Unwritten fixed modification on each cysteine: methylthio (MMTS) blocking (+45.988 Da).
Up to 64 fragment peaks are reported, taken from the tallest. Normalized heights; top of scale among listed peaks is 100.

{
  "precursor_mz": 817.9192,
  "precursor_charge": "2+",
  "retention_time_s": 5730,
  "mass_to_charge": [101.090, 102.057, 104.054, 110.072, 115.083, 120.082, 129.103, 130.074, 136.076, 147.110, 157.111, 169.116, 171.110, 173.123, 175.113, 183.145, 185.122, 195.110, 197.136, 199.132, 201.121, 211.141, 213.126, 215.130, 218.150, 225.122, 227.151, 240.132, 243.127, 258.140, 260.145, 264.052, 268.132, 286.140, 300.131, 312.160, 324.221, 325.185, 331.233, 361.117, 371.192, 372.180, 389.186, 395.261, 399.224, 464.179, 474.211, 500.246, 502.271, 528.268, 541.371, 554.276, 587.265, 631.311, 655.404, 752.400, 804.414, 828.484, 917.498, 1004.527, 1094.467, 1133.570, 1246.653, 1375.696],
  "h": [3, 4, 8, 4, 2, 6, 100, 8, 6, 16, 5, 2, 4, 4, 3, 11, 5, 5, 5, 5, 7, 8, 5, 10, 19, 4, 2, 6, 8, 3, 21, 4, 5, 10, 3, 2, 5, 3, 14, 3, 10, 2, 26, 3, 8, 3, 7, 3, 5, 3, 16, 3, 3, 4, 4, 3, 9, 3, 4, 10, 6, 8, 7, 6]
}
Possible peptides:
- MKELESLCNPIIAK	50%
- MKELESICNPIIAK	50%
I/L variants: identical fragment masses.
Observed mass: 1633.824 Da
Peak assignments, taking the likeliest candidate: imm M = 104.054; y1-H2O = 129.103; y2-NH3 = 201.121; y2 = 218.150; b2 = 260.145; int NPI = 325.185; y3 = 331.233; b3 = 389.186; b4 = 502.271; y5 = 541.371; b10-H2O++ = 587.265; b5 = 631.311; y13++ = 752.400; y7 = 804.414; y8 = 917.498; y9 = 1004.527; b9 = 1094.467; y10 = 1133.570; y11 = 1246.653; y12 = 1375.696

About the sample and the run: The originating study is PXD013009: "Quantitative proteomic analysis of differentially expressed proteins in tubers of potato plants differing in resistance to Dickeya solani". Material from Solanum tuberosum was analysed. The study compares tuber proteomes of potato cultivars and diploid Solanum hybrid clones that are highly resistant or susceptible to the soft-rot bacterium Dickeya solani. Tubers were wounded and inoculated with bacteria, mock-inoculated with water, or left intact, and sampled 8 hours later for label-free proteomics. Sample details: material: tuber tissue. Digestion: trypsin. The data come from Q Exactive.